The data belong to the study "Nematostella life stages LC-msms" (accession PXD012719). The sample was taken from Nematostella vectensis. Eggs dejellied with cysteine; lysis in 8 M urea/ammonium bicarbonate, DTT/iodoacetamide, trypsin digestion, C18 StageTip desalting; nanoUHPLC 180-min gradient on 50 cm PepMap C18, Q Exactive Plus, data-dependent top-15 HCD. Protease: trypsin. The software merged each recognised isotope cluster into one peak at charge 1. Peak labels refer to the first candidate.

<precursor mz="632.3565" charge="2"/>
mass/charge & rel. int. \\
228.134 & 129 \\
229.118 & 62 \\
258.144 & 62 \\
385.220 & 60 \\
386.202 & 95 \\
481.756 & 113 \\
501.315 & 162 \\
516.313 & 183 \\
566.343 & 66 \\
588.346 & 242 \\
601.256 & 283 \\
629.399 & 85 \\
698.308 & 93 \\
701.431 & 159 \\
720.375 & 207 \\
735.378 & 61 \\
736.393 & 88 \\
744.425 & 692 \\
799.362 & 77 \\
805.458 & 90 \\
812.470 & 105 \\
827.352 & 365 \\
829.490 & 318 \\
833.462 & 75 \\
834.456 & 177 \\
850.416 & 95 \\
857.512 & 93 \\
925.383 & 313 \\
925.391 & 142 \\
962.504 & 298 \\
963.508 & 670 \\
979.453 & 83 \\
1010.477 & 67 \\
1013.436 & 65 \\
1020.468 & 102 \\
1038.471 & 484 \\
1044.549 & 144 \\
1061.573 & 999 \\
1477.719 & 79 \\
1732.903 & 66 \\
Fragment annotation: b_2 +NI = 228.134, b_6 = 720.375, b_7 +L = 833.462, b_8 +E = 962.504, b_8++ = 481.756, b_9 +V = 1061.573, b_9-NH3 = 1044.549
Rank 1: NINIHQLEVLA
How sure: 0.98
Modified residues: none
Calculated monoisotopic mass: 1262.6983 Da
Precursor mass error: +0.1 ppm
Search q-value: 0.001
From protein: Vitellogenin (NEMVEDRAFT_v1g205229, A7S177)
Position in protein: 143-153
Organism: Nematostella vectensis
Measured neutral mass: 1262.698 Da
Termini: one end was not made by the enzyme